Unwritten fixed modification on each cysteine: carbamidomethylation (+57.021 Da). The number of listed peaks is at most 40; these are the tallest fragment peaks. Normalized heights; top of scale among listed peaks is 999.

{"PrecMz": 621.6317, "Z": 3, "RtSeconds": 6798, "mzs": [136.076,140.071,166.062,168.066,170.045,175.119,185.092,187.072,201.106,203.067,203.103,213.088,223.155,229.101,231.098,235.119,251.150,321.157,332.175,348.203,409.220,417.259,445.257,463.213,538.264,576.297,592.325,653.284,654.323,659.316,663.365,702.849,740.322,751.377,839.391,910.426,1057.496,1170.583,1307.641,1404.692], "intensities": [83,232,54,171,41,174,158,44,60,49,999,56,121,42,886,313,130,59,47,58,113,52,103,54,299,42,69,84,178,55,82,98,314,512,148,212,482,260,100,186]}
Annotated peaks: 175.119: y1 +R, 409.220: y3 +AY, 538.264: y4 +E, 653.284: y5 +D, 740.322: y6 +S, 839.391: y7 +V, 910.426: y8 +A, 1057.496: y9 +F, 1170.583: y10 +L, 1307.641: y11 +H, 654.323: y11^2, 1404.692: y12 +P, 702.849: y12^2, 751.377: y13^2 +P, 231.098: b2 +TE, 321.157: y2-NH3, 213.088: b2-H2O, 203.103: a2, 201.106: internal-MP-CO, 203.067: internal-SD, 223.155: internal-HL-CO, 229.101: internal-MP, 235.119: internal-PH, 251.150: internal-HL, 332.175: internal-PPH, 348.203: internal-PHL, 445.257: internal-PPHL, 463.213: internal-MPPH, 592.325: internal-PPHLF, 663.365: internal-PPHLFA, 136.076: immonium Y
Candidate: TEMPPHLFAVSDEAYR (0.99)
Mods: none
Calculated monoisotopic mass: 1861.8669 Da
Precursor mass error: +3.4 ppm
Observed mass: 1861.873 Da
Stretches of unproven order: T1-E2, A14-Y15

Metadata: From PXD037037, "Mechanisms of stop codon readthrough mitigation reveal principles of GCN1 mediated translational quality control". The study covers Caenorhabditis elegans and Homo sapiens. The proteins had been digested by trypsin. For these measurements the instrument was Q Exactive HF and fragmentation was done by HCD.